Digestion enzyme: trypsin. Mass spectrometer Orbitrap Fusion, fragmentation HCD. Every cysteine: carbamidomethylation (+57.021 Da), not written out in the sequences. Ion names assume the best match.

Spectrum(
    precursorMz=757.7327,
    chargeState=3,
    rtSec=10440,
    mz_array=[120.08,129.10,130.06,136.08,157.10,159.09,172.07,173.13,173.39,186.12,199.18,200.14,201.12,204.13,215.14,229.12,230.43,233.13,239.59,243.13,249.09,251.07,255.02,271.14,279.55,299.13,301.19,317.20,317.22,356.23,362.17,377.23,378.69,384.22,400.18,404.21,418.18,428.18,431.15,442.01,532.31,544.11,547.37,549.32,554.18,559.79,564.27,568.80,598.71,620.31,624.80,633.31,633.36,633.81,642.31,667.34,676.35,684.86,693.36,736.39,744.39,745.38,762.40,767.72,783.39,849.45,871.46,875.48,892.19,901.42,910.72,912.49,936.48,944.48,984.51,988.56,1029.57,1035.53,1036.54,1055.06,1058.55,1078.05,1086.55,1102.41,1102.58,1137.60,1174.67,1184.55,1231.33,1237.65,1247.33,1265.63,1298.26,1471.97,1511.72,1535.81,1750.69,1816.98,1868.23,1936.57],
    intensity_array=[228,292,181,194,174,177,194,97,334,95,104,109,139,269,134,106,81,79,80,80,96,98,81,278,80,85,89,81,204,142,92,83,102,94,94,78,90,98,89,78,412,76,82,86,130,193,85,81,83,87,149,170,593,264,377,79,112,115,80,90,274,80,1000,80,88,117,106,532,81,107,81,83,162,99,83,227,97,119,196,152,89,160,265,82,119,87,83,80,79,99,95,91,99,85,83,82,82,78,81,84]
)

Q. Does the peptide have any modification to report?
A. Yes: oxidation on M11.

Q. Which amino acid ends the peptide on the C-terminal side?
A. K, lysine.

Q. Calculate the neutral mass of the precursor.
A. The neutral mass is 2270.176 Da, from (m/z − 1.00728) × 3.

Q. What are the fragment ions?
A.
y2: 204.13
y3: 317.22
y6: 532.31
y7: 633.36
y8: 762.40
y9: 875.48
y10: 988.56
y14: 1535.81
y17 2+: 944.48
y20 2+: 1086.55
b2: 157.10
b3: 271.14
b4: 384.22
b8: 849.45
b9: 1035.53
b10 2+: 568.80
b11 2+: 642.31
y2-H2O: 186.12
y4-NH3 2+: 201.12
y8-H2O: 744.39
y8-NH3: 745.38
y20-NH3 2+: 1078.05
b10-H2O 2+: 559.79
b11-H2O 2+: 633.31
b11-NH3 2+: 633.81
a2: 129.10
a4: 356.23
int(GN): 172.07
int(TI): 215.14
int(LE): 243.13
int(TM(ox)): 249.09
int(TM(ox)L): 362.17
W immonium: 159.09

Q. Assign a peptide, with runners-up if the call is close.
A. VGNLNTHLWTM(ox)LLETGGTIGK (very high, 99%)

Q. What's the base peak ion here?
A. At m/z 762.40 the ion is y8, which denotes the last 8 residues (ETGGTIGK), charge 1+.

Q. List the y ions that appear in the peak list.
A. y2, y3, y6, y7, y8, y9, y10, y14, y17 and y20.

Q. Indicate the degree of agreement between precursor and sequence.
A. Since the calculated m/z is 757.7316, the error works out to +1.5 ppm.

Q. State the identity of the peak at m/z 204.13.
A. m/z 204.13 corresponds to y2, i.e. the last 2 residues (GK), charge 1+.